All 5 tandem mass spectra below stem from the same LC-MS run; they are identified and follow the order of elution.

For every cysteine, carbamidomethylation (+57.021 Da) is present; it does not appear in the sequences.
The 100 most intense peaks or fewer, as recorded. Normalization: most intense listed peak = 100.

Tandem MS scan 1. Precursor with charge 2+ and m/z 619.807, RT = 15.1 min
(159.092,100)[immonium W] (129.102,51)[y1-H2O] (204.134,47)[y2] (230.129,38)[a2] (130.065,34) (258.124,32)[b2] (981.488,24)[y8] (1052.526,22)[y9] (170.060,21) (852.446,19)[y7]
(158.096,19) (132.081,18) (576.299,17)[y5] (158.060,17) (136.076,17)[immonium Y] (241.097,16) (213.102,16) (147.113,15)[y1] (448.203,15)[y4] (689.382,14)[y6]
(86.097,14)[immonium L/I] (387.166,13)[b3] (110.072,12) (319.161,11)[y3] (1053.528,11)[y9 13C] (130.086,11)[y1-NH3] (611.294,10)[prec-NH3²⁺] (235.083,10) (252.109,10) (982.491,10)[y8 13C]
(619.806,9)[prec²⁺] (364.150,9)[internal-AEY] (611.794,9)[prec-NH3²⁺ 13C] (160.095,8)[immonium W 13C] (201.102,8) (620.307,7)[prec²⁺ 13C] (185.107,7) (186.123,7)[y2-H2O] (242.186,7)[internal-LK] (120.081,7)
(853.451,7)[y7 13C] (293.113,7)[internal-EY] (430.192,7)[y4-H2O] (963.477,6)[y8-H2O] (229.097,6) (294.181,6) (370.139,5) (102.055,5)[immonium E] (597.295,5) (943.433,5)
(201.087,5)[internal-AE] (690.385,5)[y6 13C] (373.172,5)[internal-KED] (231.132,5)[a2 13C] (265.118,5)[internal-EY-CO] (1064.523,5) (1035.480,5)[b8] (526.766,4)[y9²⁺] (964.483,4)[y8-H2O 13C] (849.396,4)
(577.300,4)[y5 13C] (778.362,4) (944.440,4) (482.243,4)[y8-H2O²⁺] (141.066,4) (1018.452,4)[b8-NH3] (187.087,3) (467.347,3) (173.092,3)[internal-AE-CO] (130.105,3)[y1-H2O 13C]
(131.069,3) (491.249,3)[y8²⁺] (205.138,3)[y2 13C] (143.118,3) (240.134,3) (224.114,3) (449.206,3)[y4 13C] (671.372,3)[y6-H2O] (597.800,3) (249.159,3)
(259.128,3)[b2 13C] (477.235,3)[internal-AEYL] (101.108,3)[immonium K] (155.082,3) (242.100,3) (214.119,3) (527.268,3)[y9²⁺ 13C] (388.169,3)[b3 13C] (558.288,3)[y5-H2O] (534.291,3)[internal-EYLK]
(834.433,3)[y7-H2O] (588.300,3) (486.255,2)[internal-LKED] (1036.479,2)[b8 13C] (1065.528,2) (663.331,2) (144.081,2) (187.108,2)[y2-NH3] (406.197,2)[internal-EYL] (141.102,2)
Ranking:
- WAEYLKEDGK: 99%
Modified residues: none | Organism: Acetivibrio thermocellus | Neutral mass: 1237.599 Da

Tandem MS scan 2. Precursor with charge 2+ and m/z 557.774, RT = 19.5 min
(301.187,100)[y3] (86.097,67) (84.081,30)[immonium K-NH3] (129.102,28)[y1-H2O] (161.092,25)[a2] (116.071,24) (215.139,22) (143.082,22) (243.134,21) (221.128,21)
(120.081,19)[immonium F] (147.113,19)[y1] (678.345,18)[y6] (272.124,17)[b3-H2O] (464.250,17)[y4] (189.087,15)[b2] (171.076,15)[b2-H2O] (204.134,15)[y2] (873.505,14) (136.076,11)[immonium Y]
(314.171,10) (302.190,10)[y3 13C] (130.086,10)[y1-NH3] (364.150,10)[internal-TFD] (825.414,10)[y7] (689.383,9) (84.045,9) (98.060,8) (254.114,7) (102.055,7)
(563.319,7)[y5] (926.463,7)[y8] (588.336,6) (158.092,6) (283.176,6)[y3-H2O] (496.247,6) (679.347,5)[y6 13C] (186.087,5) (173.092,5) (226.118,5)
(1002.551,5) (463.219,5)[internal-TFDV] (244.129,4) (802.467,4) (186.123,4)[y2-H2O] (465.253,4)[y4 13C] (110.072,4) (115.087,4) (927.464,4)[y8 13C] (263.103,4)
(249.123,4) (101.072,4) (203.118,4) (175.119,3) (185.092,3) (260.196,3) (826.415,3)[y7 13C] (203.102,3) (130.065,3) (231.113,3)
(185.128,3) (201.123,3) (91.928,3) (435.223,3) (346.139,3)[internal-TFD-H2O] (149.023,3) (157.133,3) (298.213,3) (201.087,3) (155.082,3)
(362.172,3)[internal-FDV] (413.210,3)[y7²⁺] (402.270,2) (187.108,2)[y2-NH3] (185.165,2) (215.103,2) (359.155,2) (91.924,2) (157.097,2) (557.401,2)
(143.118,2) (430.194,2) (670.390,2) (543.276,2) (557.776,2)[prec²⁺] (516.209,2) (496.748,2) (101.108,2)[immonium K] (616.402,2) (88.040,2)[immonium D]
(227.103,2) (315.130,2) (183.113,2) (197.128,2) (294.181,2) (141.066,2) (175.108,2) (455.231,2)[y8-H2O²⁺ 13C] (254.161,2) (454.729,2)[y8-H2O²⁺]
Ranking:
- STTFDVYPGK: 99%
Modified residues: none | Organism: Acetivibrio thermocellus | Neutral mass: 1113.533 Da

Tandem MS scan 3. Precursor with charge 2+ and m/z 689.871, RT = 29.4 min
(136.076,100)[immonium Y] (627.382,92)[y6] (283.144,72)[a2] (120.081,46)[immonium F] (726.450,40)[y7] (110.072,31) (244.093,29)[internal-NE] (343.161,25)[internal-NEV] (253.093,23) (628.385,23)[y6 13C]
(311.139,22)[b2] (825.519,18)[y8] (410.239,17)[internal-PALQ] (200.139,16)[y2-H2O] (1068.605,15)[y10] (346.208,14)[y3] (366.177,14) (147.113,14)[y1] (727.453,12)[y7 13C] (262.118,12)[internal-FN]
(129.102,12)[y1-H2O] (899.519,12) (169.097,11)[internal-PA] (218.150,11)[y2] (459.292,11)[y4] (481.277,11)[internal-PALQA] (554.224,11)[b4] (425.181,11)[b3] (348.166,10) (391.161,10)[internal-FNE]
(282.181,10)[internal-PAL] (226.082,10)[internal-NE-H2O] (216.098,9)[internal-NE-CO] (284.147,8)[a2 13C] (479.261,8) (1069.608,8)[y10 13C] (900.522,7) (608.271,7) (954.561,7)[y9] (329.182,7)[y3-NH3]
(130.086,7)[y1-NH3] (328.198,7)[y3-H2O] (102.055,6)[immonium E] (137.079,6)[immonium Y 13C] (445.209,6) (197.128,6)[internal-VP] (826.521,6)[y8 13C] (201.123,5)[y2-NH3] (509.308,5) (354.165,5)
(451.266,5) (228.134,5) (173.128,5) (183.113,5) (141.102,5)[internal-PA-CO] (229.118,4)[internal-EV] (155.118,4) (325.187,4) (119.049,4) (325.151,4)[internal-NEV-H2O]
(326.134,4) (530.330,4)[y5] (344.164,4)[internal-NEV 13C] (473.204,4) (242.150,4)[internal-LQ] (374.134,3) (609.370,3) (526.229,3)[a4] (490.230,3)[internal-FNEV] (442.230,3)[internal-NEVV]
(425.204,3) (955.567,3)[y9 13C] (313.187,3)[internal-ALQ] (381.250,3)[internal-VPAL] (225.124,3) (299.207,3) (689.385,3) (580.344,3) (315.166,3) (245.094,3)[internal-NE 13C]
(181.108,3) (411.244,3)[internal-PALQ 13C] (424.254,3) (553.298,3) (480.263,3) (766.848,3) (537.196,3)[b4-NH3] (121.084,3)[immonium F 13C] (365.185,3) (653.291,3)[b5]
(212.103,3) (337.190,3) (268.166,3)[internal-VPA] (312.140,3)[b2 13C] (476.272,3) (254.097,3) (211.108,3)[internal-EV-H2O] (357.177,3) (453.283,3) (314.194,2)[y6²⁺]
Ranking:
- YFNEVVPALQAK: 99%
Modified residues: none | Organism: Acetivibrio thermocellus | Neutral mass: 1377.727 Da

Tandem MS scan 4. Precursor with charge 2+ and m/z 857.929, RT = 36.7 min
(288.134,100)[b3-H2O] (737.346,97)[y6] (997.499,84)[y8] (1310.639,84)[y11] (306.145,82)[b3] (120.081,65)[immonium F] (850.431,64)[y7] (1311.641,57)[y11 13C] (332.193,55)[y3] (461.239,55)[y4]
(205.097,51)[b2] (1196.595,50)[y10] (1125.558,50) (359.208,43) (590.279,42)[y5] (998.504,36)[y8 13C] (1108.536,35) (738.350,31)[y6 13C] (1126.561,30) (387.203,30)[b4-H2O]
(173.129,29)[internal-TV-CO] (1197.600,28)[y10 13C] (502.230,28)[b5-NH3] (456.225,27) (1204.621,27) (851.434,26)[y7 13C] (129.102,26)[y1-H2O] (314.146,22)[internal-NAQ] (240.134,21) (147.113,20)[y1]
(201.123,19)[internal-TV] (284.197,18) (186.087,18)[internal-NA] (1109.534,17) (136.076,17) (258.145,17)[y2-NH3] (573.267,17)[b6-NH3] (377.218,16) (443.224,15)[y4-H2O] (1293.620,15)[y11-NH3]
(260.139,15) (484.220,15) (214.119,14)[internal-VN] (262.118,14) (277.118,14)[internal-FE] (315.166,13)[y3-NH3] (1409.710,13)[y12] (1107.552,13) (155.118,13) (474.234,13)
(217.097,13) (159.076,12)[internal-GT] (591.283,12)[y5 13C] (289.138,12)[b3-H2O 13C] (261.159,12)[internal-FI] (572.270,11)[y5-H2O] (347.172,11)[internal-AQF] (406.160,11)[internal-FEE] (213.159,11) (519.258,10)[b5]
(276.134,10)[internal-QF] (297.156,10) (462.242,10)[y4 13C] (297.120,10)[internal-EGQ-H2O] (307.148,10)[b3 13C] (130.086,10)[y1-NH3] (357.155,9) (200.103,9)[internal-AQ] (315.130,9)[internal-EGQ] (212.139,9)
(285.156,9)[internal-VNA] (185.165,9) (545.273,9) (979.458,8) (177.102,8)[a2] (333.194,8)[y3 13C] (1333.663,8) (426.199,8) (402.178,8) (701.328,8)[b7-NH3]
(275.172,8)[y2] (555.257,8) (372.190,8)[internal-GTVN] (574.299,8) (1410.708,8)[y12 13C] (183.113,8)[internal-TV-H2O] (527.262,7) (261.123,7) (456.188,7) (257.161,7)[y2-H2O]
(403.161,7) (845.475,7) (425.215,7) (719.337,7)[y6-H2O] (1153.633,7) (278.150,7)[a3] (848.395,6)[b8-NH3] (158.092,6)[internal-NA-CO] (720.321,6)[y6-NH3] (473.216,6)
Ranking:
- FGTVNAQFIFEEGQK: 99%
Modified residues: none | Organism: Acetivibrio thermocellus | Neutral mass: 1713.843 Da
Probably mixed in: IVAVEPFDSPVLSGGTK [z=2] - b2 213.159, b3 284.197, y9 845.475, y12 1204.621, y13 1333.663

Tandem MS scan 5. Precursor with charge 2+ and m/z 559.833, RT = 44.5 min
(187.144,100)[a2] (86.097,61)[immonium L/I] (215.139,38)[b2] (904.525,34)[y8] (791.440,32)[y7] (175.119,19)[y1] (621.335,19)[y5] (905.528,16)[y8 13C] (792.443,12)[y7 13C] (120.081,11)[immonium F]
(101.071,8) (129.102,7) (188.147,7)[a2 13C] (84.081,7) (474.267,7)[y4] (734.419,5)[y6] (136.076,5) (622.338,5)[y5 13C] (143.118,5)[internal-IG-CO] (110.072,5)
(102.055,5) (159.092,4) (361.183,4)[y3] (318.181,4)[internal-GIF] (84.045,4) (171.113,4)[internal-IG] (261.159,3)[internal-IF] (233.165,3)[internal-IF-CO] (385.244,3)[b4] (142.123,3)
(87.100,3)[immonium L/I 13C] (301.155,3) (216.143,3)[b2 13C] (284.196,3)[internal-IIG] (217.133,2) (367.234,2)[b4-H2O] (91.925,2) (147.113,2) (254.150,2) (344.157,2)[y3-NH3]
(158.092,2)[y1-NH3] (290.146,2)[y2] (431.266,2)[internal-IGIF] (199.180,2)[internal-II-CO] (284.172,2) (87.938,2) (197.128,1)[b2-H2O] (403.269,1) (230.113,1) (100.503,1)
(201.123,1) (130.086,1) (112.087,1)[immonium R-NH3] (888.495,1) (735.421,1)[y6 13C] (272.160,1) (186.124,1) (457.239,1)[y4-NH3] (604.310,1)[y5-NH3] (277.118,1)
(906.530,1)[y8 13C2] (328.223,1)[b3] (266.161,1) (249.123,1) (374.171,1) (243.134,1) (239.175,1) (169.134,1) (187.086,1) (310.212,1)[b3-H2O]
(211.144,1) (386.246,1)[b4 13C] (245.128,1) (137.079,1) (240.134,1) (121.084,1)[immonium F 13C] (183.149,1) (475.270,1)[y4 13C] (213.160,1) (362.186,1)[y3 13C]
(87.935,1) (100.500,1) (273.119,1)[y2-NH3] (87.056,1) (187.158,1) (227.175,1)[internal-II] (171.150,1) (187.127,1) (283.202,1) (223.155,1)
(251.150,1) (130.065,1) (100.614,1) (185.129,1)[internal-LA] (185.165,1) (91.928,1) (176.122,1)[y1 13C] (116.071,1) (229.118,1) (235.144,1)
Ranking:
- TIIGIFLADR: 99%
Modified residues: none | Organism: Thermoclostridium stercorarium | Neutral mass: 1117.651 Da

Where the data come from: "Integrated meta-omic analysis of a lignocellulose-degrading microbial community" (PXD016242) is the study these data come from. Digest: trypsin. For these measurements the instrument was Q Exactive and fragmentation was done by HCD.